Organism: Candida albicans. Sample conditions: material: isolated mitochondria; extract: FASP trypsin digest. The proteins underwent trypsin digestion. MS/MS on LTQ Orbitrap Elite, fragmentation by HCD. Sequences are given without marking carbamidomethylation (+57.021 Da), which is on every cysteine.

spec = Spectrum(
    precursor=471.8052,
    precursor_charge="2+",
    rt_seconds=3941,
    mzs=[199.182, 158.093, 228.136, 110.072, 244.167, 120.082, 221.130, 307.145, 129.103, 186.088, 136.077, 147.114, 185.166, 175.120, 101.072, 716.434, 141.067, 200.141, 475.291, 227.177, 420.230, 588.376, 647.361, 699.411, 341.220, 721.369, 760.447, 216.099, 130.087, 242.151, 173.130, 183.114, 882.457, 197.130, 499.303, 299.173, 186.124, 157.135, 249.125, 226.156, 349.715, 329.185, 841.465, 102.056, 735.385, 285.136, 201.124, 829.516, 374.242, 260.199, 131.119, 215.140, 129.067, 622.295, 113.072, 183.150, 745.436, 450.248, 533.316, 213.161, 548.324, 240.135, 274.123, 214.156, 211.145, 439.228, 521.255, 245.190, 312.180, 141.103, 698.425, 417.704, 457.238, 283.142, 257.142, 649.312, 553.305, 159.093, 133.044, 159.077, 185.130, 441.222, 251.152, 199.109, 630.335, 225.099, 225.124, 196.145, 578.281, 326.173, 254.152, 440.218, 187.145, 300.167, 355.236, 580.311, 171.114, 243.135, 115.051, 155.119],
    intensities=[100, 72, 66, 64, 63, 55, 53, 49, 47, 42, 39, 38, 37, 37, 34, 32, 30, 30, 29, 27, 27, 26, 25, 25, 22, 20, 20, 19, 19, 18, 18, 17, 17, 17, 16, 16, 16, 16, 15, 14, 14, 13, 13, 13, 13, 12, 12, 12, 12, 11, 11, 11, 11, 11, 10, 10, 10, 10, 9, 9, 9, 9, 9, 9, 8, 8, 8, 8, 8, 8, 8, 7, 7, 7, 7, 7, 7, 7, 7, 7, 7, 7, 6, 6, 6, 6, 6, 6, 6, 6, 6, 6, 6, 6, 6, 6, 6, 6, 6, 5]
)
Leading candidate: LIQLQSLK
Probability: 99%
PTMs: none
Molecular formula: C43H79N11O12
Calculated monoisotopic mass: 941.5910 Da
Precursor mass error: +5.2 ppm
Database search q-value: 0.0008
Source protein: Uncharacterized protein (CAALFM_C203890WA, A0A1D8PGZ4)
Location: 56-63
Protein's organism: Candida albicans
Observed mass: 941.596 Da
Stretches of unproven order: Q5-S6
Ions assigned: {"101.072": "immonium Q", "129.103": "y1-18", "130.087": "y1-17", "147.114": "y1", "199.182": "a2", "227.177": "b2", "260.199": "y2", "349.715": "y6-18^2", "355.236": "b3", "475.291": "y4", "588.376": "y5", "698.425": "y6-18", "699.411": "y6-17", "716.434": "y6", "829.516": "y7"}